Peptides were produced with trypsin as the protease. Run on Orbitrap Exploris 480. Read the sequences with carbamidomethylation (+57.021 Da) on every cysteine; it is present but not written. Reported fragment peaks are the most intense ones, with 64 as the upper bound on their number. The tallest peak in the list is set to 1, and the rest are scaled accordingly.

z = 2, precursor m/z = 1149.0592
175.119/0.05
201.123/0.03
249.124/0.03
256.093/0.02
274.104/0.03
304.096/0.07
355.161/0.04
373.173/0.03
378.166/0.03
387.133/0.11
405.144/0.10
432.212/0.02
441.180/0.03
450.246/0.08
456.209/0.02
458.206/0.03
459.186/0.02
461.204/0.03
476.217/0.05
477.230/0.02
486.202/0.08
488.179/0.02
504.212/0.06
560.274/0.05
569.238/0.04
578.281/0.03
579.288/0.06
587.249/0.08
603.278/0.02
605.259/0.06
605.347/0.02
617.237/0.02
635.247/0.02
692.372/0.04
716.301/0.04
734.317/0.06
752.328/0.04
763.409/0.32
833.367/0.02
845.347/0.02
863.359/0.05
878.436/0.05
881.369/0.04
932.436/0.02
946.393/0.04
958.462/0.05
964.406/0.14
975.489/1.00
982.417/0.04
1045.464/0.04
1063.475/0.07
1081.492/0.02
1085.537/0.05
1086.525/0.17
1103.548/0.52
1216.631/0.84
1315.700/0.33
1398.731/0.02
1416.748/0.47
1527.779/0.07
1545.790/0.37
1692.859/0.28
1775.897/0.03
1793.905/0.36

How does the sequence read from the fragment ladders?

The precursor at m/z 1149.0592, charge 2+, has a neutral mass of 2296.104 Da.

y ladder, read from the C-terminal end, beginning with water plus a proton (19.018):
y1 175.119: +156.101 = R
y3 450.246: +275.127 = a gap consistent with F + Q, or K + M(+15.99)
y4 579.288: +129.042 = E
y5 692.372: +113.084 = L/I
y6 763.409: +71.037 = A
y7 878.436: +115.027 = D
y8 975.489: +97.053 = P
y9 1103.548: +128.059 = Q
y10 1216.631: +113.083 = L/I
y11 1315.700: +99.069 = V
y12 1416.748: +101.048 = T
y13 1545.790: +129.042 = E
y14 1692.859: +147.069 = F
y15 1793.905: +101.046 = T
Whole peptide (MH+) minus the last y ion: 503.21 = an open gap

b ions in order from the N-terminus, measured from a proton (1.007):
b? 304.096: +303.089 = an open gap
b? 405.144: +101.048 = T
b? 504.212: +99.068 = V
b? 605.259: +101.047 = T
b? 752.328: +147.069 = F
b? 881.369: +129.041 = E
b? 982.417: +101.048 = T
b? 1081.492: +99.075 = V

The steps fix [303.089 Da]TVTFETVLQPDALE[275.127 Da]R, where a mass stands for residues that they leave open. Leu and Ile weigh the same, so both are written L.

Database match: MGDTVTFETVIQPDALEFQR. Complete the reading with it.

Gap 303.089 -> MGD (303.089)
Gap 275.127 -> FQ (275.127)
Whole peptide: calculated 2296.105 Da, measured 2296.104.

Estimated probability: 99%
Assignments:
- 175.119: y(1)
- 450.246: y(3)
- 579.288: y(4)
- 692.372: y(5)
- 763.409: y(6)
- 878.436: y(7)
- 975.489: y(8)
- 1103.548: y(9)
- 1216.631: y(10)
- 1315.700: y(11)
- 1416.748: y(12)
- 1545.790: y(13)
- 1692.859: y(14)
- 1793.905: y(15)
- 304.096: b(3)
- 405.144: b(4)
- 504.212: b(5)
- 605.259: b(6)
- 752.328: b(7)
- 881.369: b(8)
- 982.417: b(9)
- 1081.492: b(10)
- 958.462: y(8)-NH3
- 1085.537: y(9)-H2O
- 1086.525: y(9)-NH3
- 1398.731: y(12)-H2O
- 1527.779: y(13)-H2O
- 1775.897: y(15)-H2O
- 387.133: b(4)-H2O
- 486.202: b(5)-H2O
- 587.249: b(6)-H2O
- 734.317: b(7)-H2O
- 863.359: b(8)-H2O
- 964.406: b(9)-H2O
- 1063.475: b(10)-H2O
- 476.217: a(5)
- 201.123: int TV
- 249.124: int TF
- 256.093: int GDT-H2O
- 274.104: int GDT
- 373.173: int GDTV
- 378.166: int TFE